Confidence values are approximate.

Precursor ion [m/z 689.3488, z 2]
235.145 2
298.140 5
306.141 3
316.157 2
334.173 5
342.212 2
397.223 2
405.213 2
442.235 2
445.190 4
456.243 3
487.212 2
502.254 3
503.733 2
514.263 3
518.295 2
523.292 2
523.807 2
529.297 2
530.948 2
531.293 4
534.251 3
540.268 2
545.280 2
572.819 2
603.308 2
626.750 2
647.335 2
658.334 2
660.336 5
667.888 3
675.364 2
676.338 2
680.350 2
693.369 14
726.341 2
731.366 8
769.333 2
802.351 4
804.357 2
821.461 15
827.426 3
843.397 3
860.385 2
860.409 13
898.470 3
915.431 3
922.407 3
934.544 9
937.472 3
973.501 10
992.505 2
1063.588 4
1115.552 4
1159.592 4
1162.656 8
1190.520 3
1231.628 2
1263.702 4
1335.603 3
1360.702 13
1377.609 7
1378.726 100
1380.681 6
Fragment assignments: 603.308 -> y6, 660.336 -> y7, 731.366 -> y8, 860.409 -> y9, 973.501 -> y10, 1115.552 -> y12, 334.173 -> b3, 405.213 -> b4, 518.295 -> b5, 647.335 -> b6, 545.280 -> b11(2+), 1231.628 -> b13, 235.145 -> a2, 680.350 -> precursor-18(2+)
Call: VYAAIEAGDKAAAQ
P(correct): 0.99
Mods: none
Chemical formula: C60H96N16O21
Precursor mass error: -7.7 ppm
Bonds covered: 9 of 13
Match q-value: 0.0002
Protein: Small ribosomal subunit protein bS20 (rpsT, P0A7U9)
Residues: 35-48
Species: Escherichia coli
Neutral mass: 1376.683 Da
Order taken from the database: V1-Y2, D9-A11

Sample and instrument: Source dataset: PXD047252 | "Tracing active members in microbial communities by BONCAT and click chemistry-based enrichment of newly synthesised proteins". Species in the dataset: Saccharomyces cerevisiae and Escherichia coli str. K-12 substr. W3110. Ball-mill lysis, acetone or methanol/chloroform protein extraction, click-chemistry biotin tagging, enrichment on amino acid-blocked streptavidin beads with DTT elution, FASP tryptic digestion; nanoLC timsTOF Pro in PASEF mode. Recorded for this sample: extract: newly synthesised protein eluate (amino acid-blocked streptavidin beads). The peptides come from proteins digested with trypsin. Note that the instrument was Bruker Daltonics timsTOF series.